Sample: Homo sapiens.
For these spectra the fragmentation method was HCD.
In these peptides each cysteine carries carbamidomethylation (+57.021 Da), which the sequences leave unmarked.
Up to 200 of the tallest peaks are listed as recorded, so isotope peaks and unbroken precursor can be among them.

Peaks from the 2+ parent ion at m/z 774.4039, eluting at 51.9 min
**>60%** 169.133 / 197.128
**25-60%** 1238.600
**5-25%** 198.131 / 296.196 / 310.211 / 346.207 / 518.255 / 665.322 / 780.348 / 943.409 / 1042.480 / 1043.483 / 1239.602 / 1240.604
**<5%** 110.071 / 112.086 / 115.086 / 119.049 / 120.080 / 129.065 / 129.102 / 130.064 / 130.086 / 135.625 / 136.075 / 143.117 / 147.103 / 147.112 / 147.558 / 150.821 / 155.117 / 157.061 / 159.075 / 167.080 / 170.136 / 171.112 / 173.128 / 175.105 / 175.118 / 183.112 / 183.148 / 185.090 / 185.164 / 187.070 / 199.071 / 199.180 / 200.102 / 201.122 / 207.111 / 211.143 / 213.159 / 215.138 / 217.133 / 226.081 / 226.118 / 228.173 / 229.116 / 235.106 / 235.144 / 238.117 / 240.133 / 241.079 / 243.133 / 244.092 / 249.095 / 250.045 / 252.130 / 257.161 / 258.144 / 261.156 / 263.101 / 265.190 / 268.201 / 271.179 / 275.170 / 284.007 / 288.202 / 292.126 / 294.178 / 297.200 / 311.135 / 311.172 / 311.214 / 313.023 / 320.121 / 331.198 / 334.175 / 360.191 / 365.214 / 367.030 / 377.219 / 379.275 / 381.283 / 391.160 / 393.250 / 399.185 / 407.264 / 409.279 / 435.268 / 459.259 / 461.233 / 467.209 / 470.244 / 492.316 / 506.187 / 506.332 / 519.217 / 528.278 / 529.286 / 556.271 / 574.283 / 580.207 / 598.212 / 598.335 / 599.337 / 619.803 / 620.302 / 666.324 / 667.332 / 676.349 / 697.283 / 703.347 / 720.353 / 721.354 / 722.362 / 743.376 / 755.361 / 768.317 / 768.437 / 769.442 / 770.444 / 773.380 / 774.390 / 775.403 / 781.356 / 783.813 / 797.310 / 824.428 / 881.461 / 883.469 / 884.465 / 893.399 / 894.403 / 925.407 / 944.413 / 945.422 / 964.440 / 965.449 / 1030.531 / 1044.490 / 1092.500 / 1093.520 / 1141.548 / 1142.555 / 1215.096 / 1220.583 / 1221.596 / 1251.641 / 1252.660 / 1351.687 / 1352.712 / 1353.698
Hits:
- PVIPVVYDFGDAQK [99%]
Mass error: -6.4 ppm; Bond coverage: 12 of 13; Source protein: Intelectin-1 (ITLN1, Q8WWA0); Protein positions: 205-218; Precursor neutral mass: 1546.793 Da; Order not fixed by the main ion series: P1-V2
Fragment ions: 147.112 (y1), 275.170 (y2), 346.207 (y3), 461.233 (y4), 518.255 (y5), 665.322 (y6), 780.348 (y7), 943.409 (y8), 1042.480 (y9), 1141.548 (y10), 1238.600 (y11), 619.803 (y11++), 1351.687 (y12), 676.349 (y12++), 197.128 (b2), 310.211 (b3), 407.264 (b4), 506.332 (b5), 129.102 (y1-H2O), 130.086 (y1-NH3), 257.161 (y2-H2O), 258.144 (y2-NH3), 925.407 (y8-H2O), 1220.583 (y11-H2O), 169.133 (a2), 159.075 (int(DA-CO)), 183.148 (int(IP-CO)), 185.164 (int(VI-CO)), 187.070 (int(DA)), 200.102 (int(AQ)), 211.143 (int(IP)), 213.159 (int(VI)), 235.106 (int(DF-CO)), 244.092 (int(GDA)), 263.101 (int(DF)), 296.196 (int(PVV)), 320.121 (int(DFG)), 391.160 (int(FGDA)), 409.279 (int(VIPV)), 459.259 (int(PVVY)), 574.283 (int(PVVYD)), 721.354 (int(PVVYDF)), 120.080 (immonium F), 136.075 (immonium Y), 170.136 (a2 M+1), 198.131 (b2 M+1), 297.200 (int(PVV) M+1), 311.214 (b3 M+1), 620.302 (y11++ M+1), 666.324 (y6 M+1), 667.332 (y6 M+2), 722.362 (int(PVVYDF) M+1), 781.356 (y7 M+1), 944.413 (y8 M+1), 945.422 (y8 M+2), 1043.483 (y9 M+1), 1044.490 (y9 M+2), 1142.555 (y10 M+1), 1221.596 (y11-H2O M+1), 1239.602 (y11 M+1), 1240.604 (y11 M+2)